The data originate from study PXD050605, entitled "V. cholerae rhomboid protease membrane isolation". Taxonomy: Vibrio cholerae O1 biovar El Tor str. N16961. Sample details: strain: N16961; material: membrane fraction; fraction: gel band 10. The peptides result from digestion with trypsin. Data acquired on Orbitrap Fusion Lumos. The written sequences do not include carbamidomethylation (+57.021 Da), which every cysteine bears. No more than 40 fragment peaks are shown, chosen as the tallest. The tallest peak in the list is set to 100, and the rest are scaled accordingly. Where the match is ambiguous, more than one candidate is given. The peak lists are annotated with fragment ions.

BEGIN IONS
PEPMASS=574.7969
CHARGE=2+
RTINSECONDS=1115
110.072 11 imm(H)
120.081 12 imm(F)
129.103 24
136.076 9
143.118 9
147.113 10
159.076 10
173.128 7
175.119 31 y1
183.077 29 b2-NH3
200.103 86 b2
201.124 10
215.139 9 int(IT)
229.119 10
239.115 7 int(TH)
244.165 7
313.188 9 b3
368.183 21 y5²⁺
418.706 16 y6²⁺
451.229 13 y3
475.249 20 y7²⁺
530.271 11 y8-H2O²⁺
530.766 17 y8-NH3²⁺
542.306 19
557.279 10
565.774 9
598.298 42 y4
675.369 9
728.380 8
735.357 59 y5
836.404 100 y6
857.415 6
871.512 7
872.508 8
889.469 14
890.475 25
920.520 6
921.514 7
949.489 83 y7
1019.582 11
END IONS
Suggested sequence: AQITHFFER - 0.99
Modified residues: none | Molecular formula: C53H77N15O14 | Precursor error: +1.6 ppm | Cleavages seen: 6 of 8 | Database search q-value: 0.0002 | From protein: Inorganic pyrophosphatase (ppa, Q9KP34) | Location: 133-141